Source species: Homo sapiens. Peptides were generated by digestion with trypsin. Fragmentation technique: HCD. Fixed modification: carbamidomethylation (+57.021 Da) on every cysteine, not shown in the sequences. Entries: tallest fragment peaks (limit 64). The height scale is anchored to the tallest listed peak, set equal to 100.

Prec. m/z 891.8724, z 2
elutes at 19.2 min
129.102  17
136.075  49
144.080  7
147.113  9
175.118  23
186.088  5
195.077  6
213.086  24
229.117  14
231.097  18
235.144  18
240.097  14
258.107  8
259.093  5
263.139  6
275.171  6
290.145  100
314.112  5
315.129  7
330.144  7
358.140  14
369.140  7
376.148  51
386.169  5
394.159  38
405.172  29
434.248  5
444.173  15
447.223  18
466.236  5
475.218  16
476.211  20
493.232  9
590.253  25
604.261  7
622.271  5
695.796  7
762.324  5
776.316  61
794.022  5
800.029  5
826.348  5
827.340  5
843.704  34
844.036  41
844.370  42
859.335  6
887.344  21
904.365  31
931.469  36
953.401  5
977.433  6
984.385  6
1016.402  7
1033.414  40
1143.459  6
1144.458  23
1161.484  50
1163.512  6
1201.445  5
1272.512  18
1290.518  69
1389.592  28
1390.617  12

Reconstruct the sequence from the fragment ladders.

Since the precursor at m/z 891.8724 has charge 2+, its neutral mass is 1781.730 Da.

The y series is read from the C-terminus and starts from water plus a proton (19.018):
y1 175.118: +156.100 = R
y2 290.145: +115.027 = D
y3 405.172: +115.027 = perhaps D
y4 476.211: +71.039 = A
y5 590.253: +114.042 = N
y? 776.316: +186.063 = a gap that fits W, or A + D, or E + G (order open)
y? 904.365: +128.049 = Q
y? 1033.414: +129.049 = E
y? 1161.484: +128.070 = Q
y? 1290.518: +129.034 = E
y? 1389.592: +99.074 = V
Subtract the last y ion from the whole peptide (MH+): 393.15 = a gap, left open

For the b series, read from the N-terminus and start from a proton (1.007):
b2 231.097: +230.090 = a gap that fits E + T, or M + V (order open)
b3 394.159: +163.062 = Y
b4 493.232: +99.073 = V
b5 622.271: +129.039 = E

The steps fix [230.090 Da]YVEQEQ[186.063 Da]NA[115.027 Da]DR, where a mass stands for residues that they leave open.

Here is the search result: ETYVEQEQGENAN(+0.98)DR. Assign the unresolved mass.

The gap of 230.090 is ET, calculated 230.090.
The gap of 186.063 is GE, calculated 186.064.
The gap of 115.027 is N(+0.98), calculated 115.027.
Calculated mass 1781.734 Da; observed 1781.730 Da.

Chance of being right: 99%
Labelled peaks:
  136.075 imm(Y)
  175.118 y1
  186.088 int(QG)
  213.086 b2-H2O
  229.117 int(VE)
  231.097 b2
  235.144 int(YV-CO)
  240.097 int(EQ-H2O)
  258.107 int(EQ)
  263.139 int(YV)
  290.145 y2
  315.129 int(EQG)
  376.148 b3-H2O
  386.169 int(QEQ)
  394.159 b3
  405.172 y3
  444.173 y8-NH3++
  475.218 b4-H2O
  476.211 y4
  493.232 b4
  590.253 y5
  604.261 b5-H2O
  622.271 b5
  776.316 y7
  887.344 y8-NH3
  904.365 y8
  1016.402 y9-NH3
  1033.414 y9
  1143.459 y10-H2O
  1144.458 y10-NH3
  1161.484 y10
  1272.512 y11-H2O
  1290.518 y11
  1389.592 y12